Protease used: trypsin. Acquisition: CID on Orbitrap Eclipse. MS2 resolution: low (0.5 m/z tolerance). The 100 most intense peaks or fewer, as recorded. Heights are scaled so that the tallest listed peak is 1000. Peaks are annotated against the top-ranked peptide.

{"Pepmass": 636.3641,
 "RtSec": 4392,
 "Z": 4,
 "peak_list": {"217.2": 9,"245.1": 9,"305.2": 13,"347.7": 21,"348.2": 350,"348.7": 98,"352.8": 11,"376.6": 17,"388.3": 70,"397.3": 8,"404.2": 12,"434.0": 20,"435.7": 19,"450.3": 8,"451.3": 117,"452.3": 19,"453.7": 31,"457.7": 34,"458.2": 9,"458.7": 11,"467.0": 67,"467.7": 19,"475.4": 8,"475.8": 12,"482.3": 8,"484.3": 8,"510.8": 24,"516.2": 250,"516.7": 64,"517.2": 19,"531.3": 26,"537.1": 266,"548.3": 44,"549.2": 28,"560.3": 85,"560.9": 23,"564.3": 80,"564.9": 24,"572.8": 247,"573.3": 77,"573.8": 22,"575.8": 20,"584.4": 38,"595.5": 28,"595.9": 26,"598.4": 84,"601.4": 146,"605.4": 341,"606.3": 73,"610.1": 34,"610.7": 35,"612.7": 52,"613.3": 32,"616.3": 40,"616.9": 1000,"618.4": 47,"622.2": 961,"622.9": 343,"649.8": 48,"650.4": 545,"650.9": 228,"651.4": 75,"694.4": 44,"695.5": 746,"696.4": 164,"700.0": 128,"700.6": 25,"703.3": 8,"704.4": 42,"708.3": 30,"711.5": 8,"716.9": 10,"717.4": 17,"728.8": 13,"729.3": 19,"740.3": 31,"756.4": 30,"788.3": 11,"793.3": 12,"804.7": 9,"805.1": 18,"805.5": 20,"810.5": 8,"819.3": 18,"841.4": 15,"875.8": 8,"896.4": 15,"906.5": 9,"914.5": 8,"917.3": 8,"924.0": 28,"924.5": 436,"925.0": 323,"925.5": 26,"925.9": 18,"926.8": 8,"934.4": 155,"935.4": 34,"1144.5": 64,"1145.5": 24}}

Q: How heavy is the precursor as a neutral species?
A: It is 2541.427 Da, since (m/z − 1.00728) × 4 gives that value.

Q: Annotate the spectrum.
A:
* 451.3 = y1
* 598.4 = y2
* 695.5 = y3
* 348.2 = y3^2
* 700.0 = y7^2
* 756.4 = y8^2
* 537.1 = y9^3
* 704.4 = b4
* 934.4 = b6
* 516.2 = b7^2
* 1144.5 = b8
* 572.8 = b8^2
* 622.2 = b9^2
* 650.9 = b10^2
* 924.5 = b12^2
* 452.3 = y1 iso1
* 696.4 = y3 iso1
* 935.4 = b6 iso1
* 1145.5 = b8 iso1

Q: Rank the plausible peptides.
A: {"[TMTpro]-VGENDDPLVGDK[TMTpro]PFK[TMTpro]": "very strong, 99%"}

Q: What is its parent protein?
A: Peptidase S8/S53 domain-containing protein (KY5_5080, A0A291QEW0), residues 959 to 973.